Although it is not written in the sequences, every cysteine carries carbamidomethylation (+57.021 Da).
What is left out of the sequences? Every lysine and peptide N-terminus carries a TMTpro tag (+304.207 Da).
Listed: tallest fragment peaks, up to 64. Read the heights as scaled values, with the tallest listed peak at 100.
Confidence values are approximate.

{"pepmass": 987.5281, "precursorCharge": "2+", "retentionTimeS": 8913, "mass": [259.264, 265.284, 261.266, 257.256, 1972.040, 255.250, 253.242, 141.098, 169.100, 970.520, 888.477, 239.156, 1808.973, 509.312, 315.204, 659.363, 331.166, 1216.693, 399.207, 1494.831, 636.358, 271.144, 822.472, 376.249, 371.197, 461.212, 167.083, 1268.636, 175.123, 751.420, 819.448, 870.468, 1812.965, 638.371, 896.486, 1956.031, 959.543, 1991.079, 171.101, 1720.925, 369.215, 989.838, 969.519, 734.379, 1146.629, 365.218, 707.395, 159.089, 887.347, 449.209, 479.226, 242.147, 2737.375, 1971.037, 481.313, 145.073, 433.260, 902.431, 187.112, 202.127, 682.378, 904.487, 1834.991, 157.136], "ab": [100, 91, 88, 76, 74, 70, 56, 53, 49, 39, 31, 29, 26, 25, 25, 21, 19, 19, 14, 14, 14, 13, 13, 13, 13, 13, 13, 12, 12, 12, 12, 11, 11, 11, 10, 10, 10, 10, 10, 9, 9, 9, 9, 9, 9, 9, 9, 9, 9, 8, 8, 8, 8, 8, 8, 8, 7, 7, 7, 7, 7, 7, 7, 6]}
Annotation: {"376.249": "b(1)", "461.212": "y(4)-H2O", "479.226": "y(4)", "659.363": "b(4)", "819.448": "y(7)", "870.468": "b(6)-H2O", "888.477": "b(6)", "969.519": "b(7)-H2O", "970.520": "b(7)-NH3", "1720.925": "b(14)-NH3", "1808.973": "b(15)"}
Sequences that fit:
* APGEQTVPALNLQNAF (65%)
* other (35%)
Measured neutral mass: 1973.042 Da

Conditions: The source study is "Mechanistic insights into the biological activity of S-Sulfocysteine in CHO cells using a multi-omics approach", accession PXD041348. The sample is from Cricetulus griseus. Recorded for this sample: run type: fraction series; strain: CHO-K1 GS; material: cells; extract: tryptic peptides, high pH reversed-phase fraction; fraction: fraction 3. Protein cleavage by trypsin. The experiment used timsTOF Pro as its mass spectrometer.